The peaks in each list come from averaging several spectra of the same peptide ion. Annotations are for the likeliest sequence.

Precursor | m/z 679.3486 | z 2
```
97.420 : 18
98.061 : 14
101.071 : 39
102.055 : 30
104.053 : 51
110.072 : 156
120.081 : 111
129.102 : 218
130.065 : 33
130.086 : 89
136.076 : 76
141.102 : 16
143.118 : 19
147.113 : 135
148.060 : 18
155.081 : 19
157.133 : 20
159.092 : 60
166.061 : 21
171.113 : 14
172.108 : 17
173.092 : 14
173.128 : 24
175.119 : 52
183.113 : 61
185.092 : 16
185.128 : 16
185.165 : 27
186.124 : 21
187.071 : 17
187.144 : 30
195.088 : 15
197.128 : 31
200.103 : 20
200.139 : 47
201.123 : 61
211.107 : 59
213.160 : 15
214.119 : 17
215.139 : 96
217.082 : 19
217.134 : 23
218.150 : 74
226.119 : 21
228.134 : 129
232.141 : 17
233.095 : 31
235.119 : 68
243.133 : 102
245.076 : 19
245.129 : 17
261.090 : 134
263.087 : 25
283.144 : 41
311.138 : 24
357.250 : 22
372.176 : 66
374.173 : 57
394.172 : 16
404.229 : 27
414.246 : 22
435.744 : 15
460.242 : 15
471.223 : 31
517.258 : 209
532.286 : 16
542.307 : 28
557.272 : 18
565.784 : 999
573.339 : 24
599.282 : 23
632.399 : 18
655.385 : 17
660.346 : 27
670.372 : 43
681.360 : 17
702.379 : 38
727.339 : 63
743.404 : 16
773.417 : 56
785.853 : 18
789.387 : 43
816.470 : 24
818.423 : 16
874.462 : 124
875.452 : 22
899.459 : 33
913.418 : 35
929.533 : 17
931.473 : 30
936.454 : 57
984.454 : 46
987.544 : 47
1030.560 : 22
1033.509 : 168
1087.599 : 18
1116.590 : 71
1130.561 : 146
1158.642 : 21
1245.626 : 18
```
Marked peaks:
- y1+ +K, 147.113
- y2+ +A, 218.150
- y3+ +W, 404.229
- y4+ +Q, 532.286
- y5+ +Q, 660.346
- y6+ +E, 789.387
- y7+ +F, 936.454
- y8+ +P, 1033.509
- y8++, 517.258
- y9+ +P, 1130.561
- y9++, 565.784
- b2+ +LN, 228.134
- y1-H2O+, 129.102
- y1-NH3+, 130.086
- y2-NH3+, 201.123
- y9-NH3++, 557.272
- b2-NH3+, 211.107
- a2+, 200.139
- internal-PF-CO, 217.134
- internal-PF, 245.129
- internal-PFE, 374.173
- internal-PPFE, 471.223
- internal-PPFEQ, 599.282
- internal-PPFEQQ, 727.339
- immonium Q, 101.071
- immonium E, 102.055
- immonium F, 120.081
- immonium W, 159.092
Ranked matches:
#1 LNPPFEQQWAK (prob. 0.99)
Chemical formula: C64H92N16O17
Bond coverage: 9 of 10
Taxon: Escherichia coli
Order not fixed by the main ion series: L1-N2

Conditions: Sample: Escherichia coli. The fragments were produced by HCD.